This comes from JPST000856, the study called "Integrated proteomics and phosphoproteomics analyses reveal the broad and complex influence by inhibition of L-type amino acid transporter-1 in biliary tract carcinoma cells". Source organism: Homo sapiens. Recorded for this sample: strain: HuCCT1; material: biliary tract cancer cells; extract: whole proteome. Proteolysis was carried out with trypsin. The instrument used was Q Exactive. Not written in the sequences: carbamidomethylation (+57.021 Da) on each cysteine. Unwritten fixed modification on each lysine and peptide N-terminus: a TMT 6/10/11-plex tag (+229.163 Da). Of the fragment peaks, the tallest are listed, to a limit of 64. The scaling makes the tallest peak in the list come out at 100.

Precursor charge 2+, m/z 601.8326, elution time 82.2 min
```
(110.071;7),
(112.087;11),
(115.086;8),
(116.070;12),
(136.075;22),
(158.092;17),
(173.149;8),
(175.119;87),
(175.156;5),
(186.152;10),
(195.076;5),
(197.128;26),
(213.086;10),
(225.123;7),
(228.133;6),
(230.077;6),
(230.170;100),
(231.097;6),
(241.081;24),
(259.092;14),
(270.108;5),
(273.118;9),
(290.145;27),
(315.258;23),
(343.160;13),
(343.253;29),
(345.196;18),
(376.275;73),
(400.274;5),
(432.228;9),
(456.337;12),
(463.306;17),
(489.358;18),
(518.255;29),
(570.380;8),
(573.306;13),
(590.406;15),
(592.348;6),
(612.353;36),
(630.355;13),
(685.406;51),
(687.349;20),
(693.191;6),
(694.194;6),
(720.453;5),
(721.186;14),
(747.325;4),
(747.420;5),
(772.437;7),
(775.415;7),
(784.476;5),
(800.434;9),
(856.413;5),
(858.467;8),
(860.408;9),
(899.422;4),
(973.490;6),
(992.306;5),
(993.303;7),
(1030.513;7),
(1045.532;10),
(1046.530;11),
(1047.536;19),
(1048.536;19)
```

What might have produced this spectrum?
ILNDVQ(deam)DR
Reliability: very strong, 99%
Other possibilities: none

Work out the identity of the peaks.
R-NH3 immonium 112.087, y1-NH3 158.092, y1 175.119, tag ion 230.170, y2-NH3 273.118, y2 290.145, a1 315.258, LND internal 343.160, b1 343.253, b2 456.337, y4 518.255, b3 570.380, b4 685.406, y6 747.325, b5 784.476, y7 860.408

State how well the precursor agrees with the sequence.
The calculated m/z equals 601.8326; accordingly, the error equals +0.1 ppm.

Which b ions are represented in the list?
b1, b2, b3, b4 and b5.

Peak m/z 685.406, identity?
The ion b4 accounts for m/z 685.406: the first 4 residues (ILND), charge 1+.

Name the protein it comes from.
ATP-dependent RNA helicase DDX39A (DDX39A, O00148), residues 398 to 405 (shared; other genes: 1).